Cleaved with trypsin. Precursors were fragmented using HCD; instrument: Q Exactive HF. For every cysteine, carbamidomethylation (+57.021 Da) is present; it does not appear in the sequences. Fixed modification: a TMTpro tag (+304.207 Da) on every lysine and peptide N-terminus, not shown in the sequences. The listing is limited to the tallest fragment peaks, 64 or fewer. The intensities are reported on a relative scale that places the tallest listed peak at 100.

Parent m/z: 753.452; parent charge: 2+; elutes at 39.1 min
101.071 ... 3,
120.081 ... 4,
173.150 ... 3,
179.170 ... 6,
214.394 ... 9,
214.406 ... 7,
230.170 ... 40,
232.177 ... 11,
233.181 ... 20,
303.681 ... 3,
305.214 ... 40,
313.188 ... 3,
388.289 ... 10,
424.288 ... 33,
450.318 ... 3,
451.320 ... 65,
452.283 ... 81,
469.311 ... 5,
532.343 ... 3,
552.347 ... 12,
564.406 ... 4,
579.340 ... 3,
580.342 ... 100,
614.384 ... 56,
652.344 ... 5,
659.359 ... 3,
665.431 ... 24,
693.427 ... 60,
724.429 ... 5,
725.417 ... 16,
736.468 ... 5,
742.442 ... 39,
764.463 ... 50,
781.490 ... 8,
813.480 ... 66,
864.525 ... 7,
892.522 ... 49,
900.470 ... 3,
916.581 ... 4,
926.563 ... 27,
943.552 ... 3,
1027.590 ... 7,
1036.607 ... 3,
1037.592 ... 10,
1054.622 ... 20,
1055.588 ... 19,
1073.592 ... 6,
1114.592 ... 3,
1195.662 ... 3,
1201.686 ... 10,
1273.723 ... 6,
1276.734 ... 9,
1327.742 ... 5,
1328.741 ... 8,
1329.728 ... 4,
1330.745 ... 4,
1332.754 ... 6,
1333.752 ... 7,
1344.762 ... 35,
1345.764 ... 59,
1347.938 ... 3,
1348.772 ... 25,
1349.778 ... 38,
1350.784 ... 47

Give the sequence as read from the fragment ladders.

Precursor m/z 753.452 at 2+ works out to 1504.889 Da neutral mass.

y-ion series, C-terminus onward, starting at 19.018 (water plus a proton):
y1 451.320: +432.302 = K(+304.21)
y2 614.384: +163.064 = Y
y3 742.442: +128.058 = Q
y4 813.480: +71.038 = A
y5 926.563: +113.083 = L/I
y6 1054.622: +128.059 = Q
How far from the last y ion to MH+? 451.27 = F with the terminal +304.21

b ladder as read from the N-terminus, with a proton (1.007) as the base:
b1 452.283: +451.276 = F with the terminal +304.21
b2 580.342: +128.059 = Q
b3 693.427: +113.085 = L/I
b4 764.463: +71.036 = A
b5 892.522: +128.059 = Q
b6 1055.588: +163.066 = Y
The last b ion falls 432.30 short of MH+ minus water, which corresponds to K(+304.21)

The spectrum is assigned to FQIAQYK, calculated mass 1504.890 Da. Telling L from I takes more than these masses.

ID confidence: confident
Ions assigned: 101.071 [imm. Q], 120.081 [imm. F], 305.214 [tag ion], 313.188 [internal-QIA], 424.288 [a1+], 451.320 [y1+], 452.283 [b1+], 552.347 [a2+], 580.342 [b2+], 614.384 [y2+], 665.431 [a3+], 693.427 [b3+], 724.429 [y3-H2O+], 725.417 [y3-NH3+], 736.468 [a4+], 742.442 [y3+], 764.463 [b4+], 813.480 [y4+], 864.525 [a5+], 892.522 [b5+], 926.563 [y5+], 1027.590 [a6+], 1054.622 [y6+], 1055.588 [b6+]